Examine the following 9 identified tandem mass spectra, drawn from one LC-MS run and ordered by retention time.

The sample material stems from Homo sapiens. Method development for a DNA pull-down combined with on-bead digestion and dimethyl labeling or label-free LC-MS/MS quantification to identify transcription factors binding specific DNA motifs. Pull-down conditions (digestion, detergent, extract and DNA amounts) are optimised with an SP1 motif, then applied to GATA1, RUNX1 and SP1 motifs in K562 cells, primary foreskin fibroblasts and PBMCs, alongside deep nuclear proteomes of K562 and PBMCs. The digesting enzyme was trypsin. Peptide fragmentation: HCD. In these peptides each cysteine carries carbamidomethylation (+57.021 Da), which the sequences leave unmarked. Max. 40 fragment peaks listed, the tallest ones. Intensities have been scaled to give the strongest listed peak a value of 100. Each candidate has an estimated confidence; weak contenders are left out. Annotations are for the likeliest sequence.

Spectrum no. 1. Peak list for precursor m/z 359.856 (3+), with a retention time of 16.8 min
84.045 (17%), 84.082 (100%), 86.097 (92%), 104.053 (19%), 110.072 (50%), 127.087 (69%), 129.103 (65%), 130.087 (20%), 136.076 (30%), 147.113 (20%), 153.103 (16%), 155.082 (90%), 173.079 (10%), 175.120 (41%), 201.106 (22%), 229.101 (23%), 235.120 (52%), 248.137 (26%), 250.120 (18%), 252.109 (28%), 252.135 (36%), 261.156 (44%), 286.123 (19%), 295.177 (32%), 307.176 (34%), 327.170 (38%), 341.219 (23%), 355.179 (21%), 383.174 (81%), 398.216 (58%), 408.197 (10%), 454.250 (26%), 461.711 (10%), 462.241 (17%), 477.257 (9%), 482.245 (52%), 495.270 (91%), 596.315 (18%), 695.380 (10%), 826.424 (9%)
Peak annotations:
y1 147.113
y2 261.156
y3 398.216
y4 495.270
y4 2+ 248.137
y5 596.315
y6 695.380
y7 826.424
y8 2+ 462.241
b2 155.082
b3 252.135
b4 383.174
b5 482.245
y1-H2O 129.103
y1-NH3 130.087
y4-H2O 477.257
a2 127.087
a4 355.179
a5 454.250
internal PM-CO 201.106
internal PM 229.101
internal PH 235.120
internal HN 252.109
internal GPM 286.123
immonium K-NH3 84.082
immonium M 104.053
immonium H 110.072
Match: PGPMVTPHNK (confidence 0.99)
Calculated mass: 1076.5437 Da
Taxon: Homo sapiens

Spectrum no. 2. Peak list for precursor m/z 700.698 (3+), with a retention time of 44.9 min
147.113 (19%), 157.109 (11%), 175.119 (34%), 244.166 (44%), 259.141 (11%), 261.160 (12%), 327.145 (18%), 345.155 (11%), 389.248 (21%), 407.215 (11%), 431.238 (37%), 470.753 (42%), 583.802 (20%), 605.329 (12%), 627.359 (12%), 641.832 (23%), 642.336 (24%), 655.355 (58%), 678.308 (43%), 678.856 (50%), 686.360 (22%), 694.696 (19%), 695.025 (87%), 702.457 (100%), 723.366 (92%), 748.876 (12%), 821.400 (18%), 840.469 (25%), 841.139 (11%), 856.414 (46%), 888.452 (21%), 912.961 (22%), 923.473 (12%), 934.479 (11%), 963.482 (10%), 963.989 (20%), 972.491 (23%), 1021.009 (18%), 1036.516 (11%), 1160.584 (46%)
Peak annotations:
y1 175.119
y3 389.248
y5 605.329
y7 821.400
y8 934.479
y10 1160.584
y12 2+ 723.366
y16 2+ 972.491
b5 655.355
b7 2+ 470.753
b9 2+ 583.802
b14 2+ 856.414
b15 2+ 912.961
b16 2+ 963.482
y1-H2O 157.109
y2-NH3 259.141
y16-NH3 2+ 963.989
b7-NH3 923.473
a5 627.359
p-H2O 3+ 694.696
p-NH3 3+ 695.025
Match: RQLQEERPELSESELTR (confidence 0.99)
Calculated mass: 2099.0607 Da
Taxon: Homo sapiens

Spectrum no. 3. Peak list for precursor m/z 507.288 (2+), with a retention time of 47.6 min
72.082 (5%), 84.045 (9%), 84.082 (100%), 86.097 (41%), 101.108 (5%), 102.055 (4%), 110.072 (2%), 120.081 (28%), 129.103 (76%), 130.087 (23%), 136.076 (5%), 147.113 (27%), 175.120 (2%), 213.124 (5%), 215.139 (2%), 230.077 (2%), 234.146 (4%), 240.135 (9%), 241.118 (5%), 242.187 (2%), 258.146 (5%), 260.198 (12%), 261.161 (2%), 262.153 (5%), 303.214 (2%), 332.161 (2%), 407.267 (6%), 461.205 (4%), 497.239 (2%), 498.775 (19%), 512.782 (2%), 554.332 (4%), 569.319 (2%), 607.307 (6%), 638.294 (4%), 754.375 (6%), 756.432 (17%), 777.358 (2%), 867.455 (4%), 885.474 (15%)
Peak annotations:
y1 147.113
y2 260.198
y3 407.267
y4 554.332
y6 756.432
y7 885.474
b2 258.146
b5 607.307
b6 754.375
b7 867.455
y1-H2O 129.103
y1-NH3 130.087
y2-H2O 242.187
b2-H2O 240.135
b2-NH3 241.118
a1 101.108
p-NH3 2+ 498.775
internal FL 261.161
internal TTFF 497.239
immonium E-H2O 84.045
immonium K-NH3 84.082
immonium L/I 86.097
immonium E 102.055
immonium F 120.081
Match: KETTFFLK (confidence 0.99)
Calculated mass: 1012.5593 Da
Taxon: Homo sapiens

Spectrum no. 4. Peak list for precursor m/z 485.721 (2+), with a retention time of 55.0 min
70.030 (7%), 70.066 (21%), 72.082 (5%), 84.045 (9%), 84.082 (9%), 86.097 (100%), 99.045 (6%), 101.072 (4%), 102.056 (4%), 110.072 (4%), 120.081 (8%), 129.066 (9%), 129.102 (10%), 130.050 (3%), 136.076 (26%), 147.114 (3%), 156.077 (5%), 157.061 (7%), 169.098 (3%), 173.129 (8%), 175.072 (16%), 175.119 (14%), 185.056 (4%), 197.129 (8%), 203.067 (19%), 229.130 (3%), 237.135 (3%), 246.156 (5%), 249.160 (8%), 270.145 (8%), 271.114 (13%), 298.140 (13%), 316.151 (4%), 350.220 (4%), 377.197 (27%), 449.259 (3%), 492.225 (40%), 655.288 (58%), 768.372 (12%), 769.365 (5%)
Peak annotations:
y1 175.119
y2 246.156
y3 377.197
y4 492.225
y5 655.288
y6 768.372
b2 203.067
b3 316.151
y2-NH3 229.130
b2-H2O 185.056
b3-H2O 298.140
a2 175.072
immonium L/I 86.097
immonium Y 136.076
Match: N[Deamidated]SLYDMAR (confidence 0.99)
Calculated mass: 969.4226 Da

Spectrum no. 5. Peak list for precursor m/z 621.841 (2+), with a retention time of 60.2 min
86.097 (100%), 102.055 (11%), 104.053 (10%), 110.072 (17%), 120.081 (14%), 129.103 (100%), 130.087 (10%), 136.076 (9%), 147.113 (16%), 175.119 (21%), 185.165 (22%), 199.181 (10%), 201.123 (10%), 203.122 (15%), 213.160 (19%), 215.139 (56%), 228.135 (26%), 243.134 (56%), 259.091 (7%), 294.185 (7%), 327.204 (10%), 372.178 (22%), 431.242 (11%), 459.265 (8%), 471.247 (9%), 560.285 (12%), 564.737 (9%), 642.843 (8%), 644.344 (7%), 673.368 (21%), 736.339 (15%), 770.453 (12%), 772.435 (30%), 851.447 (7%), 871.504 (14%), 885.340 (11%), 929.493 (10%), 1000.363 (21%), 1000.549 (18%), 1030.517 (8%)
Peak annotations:
y1 147.113
y2 294.185
y3 431.242
y4 560.285
y5 673.368
y6 772.435
y7 871.504
y8 1000.549
b2 243.134
b3 372.178
b4 471.247
y1-H2O 129.103
y1-NH3 130.087
a2 215.139
internal VI-CO 185.165
internal VI 213.160
internal EE 259.091
immonium L/I 86.097
immonium E 102.055
immonium H 110.072
immonium F 120.081
Match: LEEVVIEHFK (confidence 0.99)
Calculated mass: 1241.6656 Da
Taxon: Homo sapiens

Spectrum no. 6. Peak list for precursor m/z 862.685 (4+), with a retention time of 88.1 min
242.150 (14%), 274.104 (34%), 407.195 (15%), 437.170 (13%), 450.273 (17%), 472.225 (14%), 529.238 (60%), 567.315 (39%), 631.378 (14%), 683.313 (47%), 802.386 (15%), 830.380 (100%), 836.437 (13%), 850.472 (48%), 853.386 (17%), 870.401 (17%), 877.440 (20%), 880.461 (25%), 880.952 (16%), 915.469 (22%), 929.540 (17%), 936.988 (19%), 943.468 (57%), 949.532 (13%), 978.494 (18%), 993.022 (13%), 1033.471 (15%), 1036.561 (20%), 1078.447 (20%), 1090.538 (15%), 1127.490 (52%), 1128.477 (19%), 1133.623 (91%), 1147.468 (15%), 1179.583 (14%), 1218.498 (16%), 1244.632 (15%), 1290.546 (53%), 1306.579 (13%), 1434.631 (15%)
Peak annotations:
y5 631.378
y8 929.540
y15 2+ 880.461
y16 2+ 936.988
y20 2+ 1179.583
b5 529.238
b7 683.313
b8 830.380
b9 943.468
b10 1090.538
y14-NH3 2+ 836.437
y21-NH3 2+ 1244.632
a8 802.386
a9 915.469
Match: RGAEDPGFIFNNEQLAQM[Oxidation]NEQLAQVNELKK (confidence 0.90)
Calculated mass: 3446.6889 Da
Taxon: Homo sapiens

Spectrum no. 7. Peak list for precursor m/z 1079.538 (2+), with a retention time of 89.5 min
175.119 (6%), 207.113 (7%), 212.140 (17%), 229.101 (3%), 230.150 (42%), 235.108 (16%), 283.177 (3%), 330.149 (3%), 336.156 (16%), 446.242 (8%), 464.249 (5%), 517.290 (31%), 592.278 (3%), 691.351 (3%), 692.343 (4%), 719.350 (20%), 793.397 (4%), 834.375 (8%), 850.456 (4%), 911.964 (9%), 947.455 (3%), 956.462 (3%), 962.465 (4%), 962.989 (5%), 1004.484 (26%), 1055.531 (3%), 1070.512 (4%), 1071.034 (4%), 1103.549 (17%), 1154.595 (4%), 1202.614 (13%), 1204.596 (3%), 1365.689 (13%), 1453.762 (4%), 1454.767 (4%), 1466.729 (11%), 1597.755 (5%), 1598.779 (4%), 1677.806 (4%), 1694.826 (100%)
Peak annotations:
y1 175.119
y4 517.290
y6 719.350
y7 834.375
y8 947.455
y9 1004.484
y10 1103.549
y11 1202.614
y12 1365.689
y13 1466.729
y14 1597.755
y15 1694.826
y16 2+ 911.964
b2 235.108
b3 336.156
b4 464.249
b6 692.343
b7 793.397
b8 956.462
b9 1055.531
b10 1154.595
y15-NH3 1677.806
b4-H2O 446.242
a2 207.113
p-NH3 2+ 1071.034
internal TK-H2O 212.140
internal PM 229.101
internal TK 230.150
internal PMT 330.149
internal PMTYV 592.278
internal PMTYVV 691.351
Match: YATKPMTYVVGIDSDGWVR (confidence 0.99)
Calculated mass: 2157.0565 Da
Taxon: Homo sapiens

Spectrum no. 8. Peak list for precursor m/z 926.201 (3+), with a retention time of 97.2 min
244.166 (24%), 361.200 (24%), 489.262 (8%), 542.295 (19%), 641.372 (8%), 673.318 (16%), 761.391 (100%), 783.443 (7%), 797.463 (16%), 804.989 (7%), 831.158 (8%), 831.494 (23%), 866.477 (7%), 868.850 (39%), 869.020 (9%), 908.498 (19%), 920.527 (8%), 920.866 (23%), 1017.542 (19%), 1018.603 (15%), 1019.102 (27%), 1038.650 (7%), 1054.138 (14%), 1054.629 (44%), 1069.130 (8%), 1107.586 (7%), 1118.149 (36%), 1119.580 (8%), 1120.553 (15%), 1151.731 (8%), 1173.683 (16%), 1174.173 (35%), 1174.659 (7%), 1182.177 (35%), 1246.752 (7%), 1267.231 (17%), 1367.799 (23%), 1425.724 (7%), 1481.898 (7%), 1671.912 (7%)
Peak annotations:
y2 244.166
y6 641.372
y7 797.463
y9 1038.650
y10 1151.731
y12 1367.799
y14 2+ 804.989
y15 2+ 869.020
y17 2+ 1018.603
y18 2+ 1054.138
y19 2+ 1118.149
y20 2+ 1182.177
y21 3+ 831.158
y22 3+ 868.850
b5 542.295
b20 2+ 1174.173
b22 2+ 1267.231
y20-NH3 2+ 1173.683
p-NH3 3+ 920.527
p-NH3 3+ M+1 920.866
y17 2+ M+1 1019.102
Match: GDIKQQAWIQKISELIKRPNVSPK (confidence 0.99)
Calculated mass: 2775.5759 Da
Taxon: Homo sapiens

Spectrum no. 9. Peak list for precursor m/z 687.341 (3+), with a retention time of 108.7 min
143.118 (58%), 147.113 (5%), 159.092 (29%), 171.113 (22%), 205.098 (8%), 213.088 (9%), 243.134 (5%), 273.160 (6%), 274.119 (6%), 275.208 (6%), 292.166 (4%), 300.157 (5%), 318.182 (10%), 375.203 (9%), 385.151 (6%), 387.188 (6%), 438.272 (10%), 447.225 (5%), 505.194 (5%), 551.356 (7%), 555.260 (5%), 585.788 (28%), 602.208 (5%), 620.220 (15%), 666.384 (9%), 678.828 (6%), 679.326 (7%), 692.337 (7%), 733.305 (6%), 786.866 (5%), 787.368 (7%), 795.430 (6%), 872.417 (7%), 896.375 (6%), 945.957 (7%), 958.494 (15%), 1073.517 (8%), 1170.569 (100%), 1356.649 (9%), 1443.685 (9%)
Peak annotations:
y1 147.113
y2 275.208
y3 438.272
y4 551.356
y5 666.384
y6 795.430
y7 958.494
y8 1073.517
y9 1170.569
y9 2+ 585.788
y10 1356.649
y10 2+ 678.828
y11 1443.685
y12 2+ 786.866
b2 171.113
b3 318.182
b4 375.203
a2 143.118
internal FG 205.098
internal PD 213.088
internal IE 243.134
internal SW 274.119
internal YK 292.166
internal GIE 300.157
internal GIES 387.188
internal FGIE 447.225
internal PDYE 505.194
internal PDYED 620.220
internal PDYEDI 733.305
immonium W 159.092
y10 2+ M+1 679.326
y12 2+ M+1 787.368
Match: GIFGIESWPDYEDIYKK (confidence 0.99)
Calculated mass: 2058.9939 Da
Taxon: Homo sapiens